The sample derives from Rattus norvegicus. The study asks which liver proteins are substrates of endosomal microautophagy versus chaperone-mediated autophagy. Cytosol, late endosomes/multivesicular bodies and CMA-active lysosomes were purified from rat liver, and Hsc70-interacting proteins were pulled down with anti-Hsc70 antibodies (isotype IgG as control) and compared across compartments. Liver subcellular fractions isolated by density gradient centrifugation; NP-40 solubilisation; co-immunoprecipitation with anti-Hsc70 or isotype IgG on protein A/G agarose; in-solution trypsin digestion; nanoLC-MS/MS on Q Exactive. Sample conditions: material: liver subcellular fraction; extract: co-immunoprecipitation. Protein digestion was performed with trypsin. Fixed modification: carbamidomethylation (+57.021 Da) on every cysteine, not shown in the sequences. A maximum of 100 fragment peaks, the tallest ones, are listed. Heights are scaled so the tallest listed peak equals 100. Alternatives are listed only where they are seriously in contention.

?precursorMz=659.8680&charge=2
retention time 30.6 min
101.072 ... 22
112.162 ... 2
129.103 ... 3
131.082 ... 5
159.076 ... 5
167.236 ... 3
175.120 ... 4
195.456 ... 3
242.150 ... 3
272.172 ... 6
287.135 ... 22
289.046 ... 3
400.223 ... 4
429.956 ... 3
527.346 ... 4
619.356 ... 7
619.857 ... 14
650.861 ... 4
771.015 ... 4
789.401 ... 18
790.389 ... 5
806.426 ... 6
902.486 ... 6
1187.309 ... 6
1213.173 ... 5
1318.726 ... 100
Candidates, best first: {"SAQLLSQYRPR": "99%"}
Modified residues: none
Theoretical neutral mass: 1317.7153 Da
Explained intensity: 76%
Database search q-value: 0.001
Protein match: Pyruvate kinase PKLR (Pklr, P12928)
Protein positions: 480-490
Neutral mass: 1317.721 Da
Order taken from the database: S1-A2, S6-R9
Assigned peaks: precursor = 1318.726, imm. Q = 101.072, b(3) = 287.135, y(6)-17 = 789.401, y(7)-17 = 902.486, y(6) = 806.426, y(2) = 272.172, b(2) = 159.076, a(2) = 131.082, precursor-18^2+ = 650.861, b(4) = 400.223, y(1) = 175.120